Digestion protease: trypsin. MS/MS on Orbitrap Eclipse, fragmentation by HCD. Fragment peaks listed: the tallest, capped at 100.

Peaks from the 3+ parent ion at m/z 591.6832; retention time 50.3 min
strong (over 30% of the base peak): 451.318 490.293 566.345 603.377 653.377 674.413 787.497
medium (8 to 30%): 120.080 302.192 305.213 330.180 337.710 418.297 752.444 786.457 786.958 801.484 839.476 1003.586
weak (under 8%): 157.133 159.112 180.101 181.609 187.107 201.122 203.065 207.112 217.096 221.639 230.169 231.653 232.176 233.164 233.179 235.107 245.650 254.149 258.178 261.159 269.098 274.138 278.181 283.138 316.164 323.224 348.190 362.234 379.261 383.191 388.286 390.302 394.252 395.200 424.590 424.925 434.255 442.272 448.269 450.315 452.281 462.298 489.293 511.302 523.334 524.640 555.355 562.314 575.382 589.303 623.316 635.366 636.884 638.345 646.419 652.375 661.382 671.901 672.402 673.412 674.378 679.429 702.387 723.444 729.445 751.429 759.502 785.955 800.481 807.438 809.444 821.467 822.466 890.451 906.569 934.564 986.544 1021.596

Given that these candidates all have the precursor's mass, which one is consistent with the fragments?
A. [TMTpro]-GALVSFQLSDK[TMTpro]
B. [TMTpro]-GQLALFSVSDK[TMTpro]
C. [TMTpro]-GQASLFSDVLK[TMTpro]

Option B.

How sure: 99%
Peak labels: [(674.413, "b4+"), (653.377, "y3+"), (787.497, "b5+"), (603.377, "b3+"), (451.318, "y1+"), (566.345, "y2+"), (490.293, "b2+"), (120.080, "F immonium"), (1003.586, "b7-H2O+"), (839.476, "y5+"), (752.444, "y4+"), (330.180, "internal LFS-H2O"), (305.213, "tag ion"), (159.112, "internal SV-CO"), (646.419, "a4+"), (187.107, "internal SV"), (217.096, "internal FS-H2O"), (934.564, "b6+"), (759.502, "a5+"), (986.544, "y6+"), (235.107, "internal FS"), (575.382, "a3+"), (635.366, "y3-H2O+"), (362.234, "b1+"), (233.164, "internal LF-CO"), (207.112, "internal FS-CO"), (1021.596, "b7+"), (821.467, "y5-H2O+"), (462.298, "a2+"), (261.159, "internal LF"), (274.138, "internal SVS"), (348.190, "internal LFS"), (203.065, "internal SD"), (906.569, "a6+")]